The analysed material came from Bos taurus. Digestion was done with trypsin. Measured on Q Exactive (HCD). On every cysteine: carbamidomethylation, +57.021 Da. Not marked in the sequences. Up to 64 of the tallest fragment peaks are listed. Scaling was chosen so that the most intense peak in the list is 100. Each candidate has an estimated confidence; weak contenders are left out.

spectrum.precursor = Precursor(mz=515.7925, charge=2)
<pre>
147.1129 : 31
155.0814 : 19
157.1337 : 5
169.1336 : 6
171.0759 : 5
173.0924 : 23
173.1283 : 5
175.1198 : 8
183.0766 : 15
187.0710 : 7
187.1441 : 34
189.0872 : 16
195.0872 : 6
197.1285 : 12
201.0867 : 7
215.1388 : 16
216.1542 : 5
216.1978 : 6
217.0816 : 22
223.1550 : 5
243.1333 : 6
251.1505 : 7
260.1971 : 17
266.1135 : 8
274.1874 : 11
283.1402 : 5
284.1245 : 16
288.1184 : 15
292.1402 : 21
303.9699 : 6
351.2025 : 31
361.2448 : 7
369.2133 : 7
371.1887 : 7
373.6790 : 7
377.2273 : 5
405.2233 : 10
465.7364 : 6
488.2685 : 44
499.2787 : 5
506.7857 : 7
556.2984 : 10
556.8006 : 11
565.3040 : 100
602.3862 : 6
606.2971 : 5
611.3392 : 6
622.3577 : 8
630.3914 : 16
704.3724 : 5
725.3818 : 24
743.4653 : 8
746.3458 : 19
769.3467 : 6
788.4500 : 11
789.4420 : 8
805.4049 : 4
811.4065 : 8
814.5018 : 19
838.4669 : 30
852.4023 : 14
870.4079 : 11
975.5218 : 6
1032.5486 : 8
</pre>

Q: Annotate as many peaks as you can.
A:
147.1129 → y1
189.0872 → a2
217.0816 → b2
260.1971 → y2
288.1184 → b3
506.7857 → p-H2O²⁺
743.4653 → y6
814.5018 → y7

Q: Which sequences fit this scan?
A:
- SEAIIEQLK | very strong
Probable co-eluting peptide: EATIPGHLNSYTIK (3+), giving b2 201.0867, y3 361.2448, y5 611.3392, y6 725.3818, y7 838.4669, y8 975.5218, y9 1032.5486